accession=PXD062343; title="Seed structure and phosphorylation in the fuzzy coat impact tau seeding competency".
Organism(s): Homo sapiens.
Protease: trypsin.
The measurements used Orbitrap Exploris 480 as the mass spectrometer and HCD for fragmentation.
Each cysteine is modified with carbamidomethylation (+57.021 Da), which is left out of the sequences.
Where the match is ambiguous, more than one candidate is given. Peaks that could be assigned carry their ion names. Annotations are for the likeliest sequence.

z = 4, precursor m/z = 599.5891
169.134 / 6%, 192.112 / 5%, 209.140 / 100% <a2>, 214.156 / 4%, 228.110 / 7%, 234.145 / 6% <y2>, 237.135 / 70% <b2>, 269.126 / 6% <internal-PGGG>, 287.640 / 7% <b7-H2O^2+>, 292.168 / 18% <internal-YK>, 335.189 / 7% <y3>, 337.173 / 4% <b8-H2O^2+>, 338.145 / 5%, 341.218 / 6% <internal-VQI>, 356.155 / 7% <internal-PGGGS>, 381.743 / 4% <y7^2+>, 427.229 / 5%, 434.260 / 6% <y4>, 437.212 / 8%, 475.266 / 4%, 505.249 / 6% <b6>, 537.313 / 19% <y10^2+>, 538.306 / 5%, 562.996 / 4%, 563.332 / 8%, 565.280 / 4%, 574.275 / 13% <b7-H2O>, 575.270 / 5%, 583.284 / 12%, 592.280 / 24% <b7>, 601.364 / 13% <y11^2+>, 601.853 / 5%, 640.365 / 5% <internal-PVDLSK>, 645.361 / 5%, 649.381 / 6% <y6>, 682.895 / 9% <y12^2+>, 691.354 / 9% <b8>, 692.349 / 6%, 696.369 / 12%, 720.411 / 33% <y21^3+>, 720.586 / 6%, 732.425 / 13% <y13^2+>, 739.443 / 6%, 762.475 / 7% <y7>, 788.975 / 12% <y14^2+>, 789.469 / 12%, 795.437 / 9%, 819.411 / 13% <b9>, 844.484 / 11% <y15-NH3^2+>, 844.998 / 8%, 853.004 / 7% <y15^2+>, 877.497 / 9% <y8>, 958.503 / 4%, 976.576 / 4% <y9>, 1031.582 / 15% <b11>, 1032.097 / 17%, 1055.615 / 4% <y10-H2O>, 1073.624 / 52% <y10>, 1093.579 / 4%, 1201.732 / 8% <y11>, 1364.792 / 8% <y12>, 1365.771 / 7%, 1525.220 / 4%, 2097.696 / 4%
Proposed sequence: HVPGGGSVQIVYKPVDLSKVTSK
Chance of being right: 99%
Modifications: none; Elemental formula: C108H179N29O32; Monoisotopic mass: 2394.3271 Da; Precursor mass error: +0.1 ppm; Backbone bonds with an ion: 16 of 22; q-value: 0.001; Species: Homo sapiens; Residues the ladder does not order: H1-V2, P3-G6, S18-K19, S22-K23